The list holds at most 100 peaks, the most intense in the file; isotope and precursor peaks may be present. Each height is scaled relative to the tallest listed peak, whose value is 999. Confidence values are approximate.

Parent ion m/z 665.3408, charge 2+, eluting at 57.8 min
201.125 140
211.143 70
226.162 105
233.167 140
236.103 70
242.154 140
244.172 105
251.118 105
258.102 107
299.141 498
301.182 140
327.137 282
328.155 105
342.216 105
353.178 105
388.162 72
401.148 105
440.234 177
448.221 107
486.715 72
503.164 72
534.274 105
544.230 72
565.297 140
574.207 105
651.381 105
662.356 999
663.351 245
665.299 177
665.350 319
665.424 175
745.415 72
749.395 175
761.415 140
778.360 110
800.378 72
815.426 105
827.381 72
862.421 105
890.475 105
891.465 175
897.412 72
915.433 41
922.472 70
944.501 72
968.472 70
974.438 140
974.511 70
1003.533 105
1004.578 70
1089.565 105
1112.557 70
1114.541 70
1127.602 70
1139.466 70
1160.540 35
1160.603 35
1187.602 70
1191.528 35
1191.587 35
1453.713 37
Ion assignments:
  662.356 y6
  299.141 a2
  327.137 b2
  565.297 y5
  862.421 b7
  890.475 y8
  1003.533 y9
Proposed peptides:
  YYILDPPSAYK	very strong
Modifications: none | Elemental formula: C65H92N12O18 | Precursor error: +1.3 ppm | Matched intensity: 29% | Observed mass: 1328.667 Da | Stretches of unproven order: L4-D5, S8-K11

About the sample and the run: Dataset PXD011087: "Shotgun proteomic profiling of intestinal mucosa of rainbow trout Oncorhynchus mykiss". organism=Oncorhynchus mykiss. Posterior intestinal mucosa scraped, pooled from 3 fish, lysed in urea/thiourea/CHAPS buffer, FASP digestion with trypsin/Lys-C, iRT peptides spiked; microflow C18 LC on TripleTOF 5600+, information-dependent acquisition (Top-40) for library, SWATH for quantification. Experimental condition: material: posterior intestinal mucosa; treatment: mock exposure (sterile tryptic soya broth); time: 3 days post exposure; extract: FASP tryptic digest. For digestion, trypsin was used. Recorded on TripleTOF 5600.